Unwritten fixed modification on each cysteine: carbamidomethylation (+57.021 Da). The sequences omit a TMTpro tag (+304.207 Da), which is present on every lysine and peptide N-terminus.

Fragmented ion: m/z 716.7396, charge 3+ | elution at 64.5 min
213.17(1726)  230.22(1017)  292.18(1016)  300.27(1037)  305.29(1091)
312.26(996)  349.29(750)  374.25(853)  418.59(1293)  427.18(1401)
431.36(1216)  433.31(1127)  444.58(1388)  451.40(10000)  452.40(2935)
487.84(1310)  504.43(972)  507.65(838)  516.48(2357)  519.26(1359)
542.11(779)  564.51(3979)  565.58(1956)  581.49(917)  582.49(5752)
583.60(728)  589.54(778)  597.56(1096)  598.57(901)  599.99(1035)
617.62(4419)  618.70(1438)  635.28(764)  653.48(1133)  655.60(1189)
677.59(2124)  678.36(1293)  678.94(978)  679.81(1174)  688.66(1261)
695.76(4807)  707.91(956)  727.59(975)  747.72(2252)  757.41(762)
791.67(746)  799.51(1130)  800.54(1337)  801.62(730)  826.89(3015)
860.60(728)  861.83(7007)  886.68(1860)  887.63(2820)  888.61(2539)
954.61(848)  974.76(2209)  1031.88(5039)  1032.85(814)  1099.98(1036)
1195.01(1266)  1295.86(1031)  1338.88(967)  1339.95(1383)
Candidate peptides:
#1 LTVENIGYQMLMK - 0.99
Modifications: only the fixed ones; Chemical formula: C84[13C]14H164N18[15N]4O26S2; Precursor mass error: -0.5 ppm; Explained intensity: 53%; Bonds covered: 10 of 12; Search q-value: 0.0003; Species: Mus musculus; Observed mass: 2147.197 Da
Assignments:
292.18 y2++
418.59 b1
451.40 y1
452.40 y1 M+1
507.65 b7-H2O++
516.48 b7++
564.51 y2-H2O
565.58 y2-H2O M+1
582.49 y2
583.60 y2 M+1
677.59 y3-H2O
695.76 y3
727.59 b10++
747.72 b4
826.89 y4
861.83 b5
954.61 y5
974.76 b6
1031.88 b7
1032.85 b7 M+1
1195.01 b8

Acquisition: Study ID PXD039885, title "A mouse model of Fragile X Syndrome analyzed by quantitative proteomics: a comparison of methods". Species sampled: Mus musculus. The study compares seven quantitative proteomics strategies (label-free DDA, BoxCar, DIA, and several TMTpro methods including MS2, SPS-MS3, real-time search and complementary ion quantification) on cerebellum from wild type and Fmr1 knockout mice, a model of Fragile X Syndrome. Four biological replicates per genotype, each pooled from three mice, were prepared. In TMT runs all samples of both genotypes are multiplexed in one run. Cryopulverized cerebellum lysed by sonication, DTT/CAA, SP3 cleanup and on-bead Trypsin/LysC digestion; TMTpro labeling and high pH reverse phase fractionation; EASY-nLC 1200, 50 cm EASY-Spray column, Orbitrap Eclipse with MS2, SPS-MS3 or RTS-MS3 acquisition. Sample details: material: cerebellum; tmt mix: wild type and Fmr1 knockout. The peptides result from digestion with trypsin. Instrument = Orbitrap Eclipse; fragmentation = HCD. Low-resolution MS/MS; allow 0.5 m/z on fragment masses.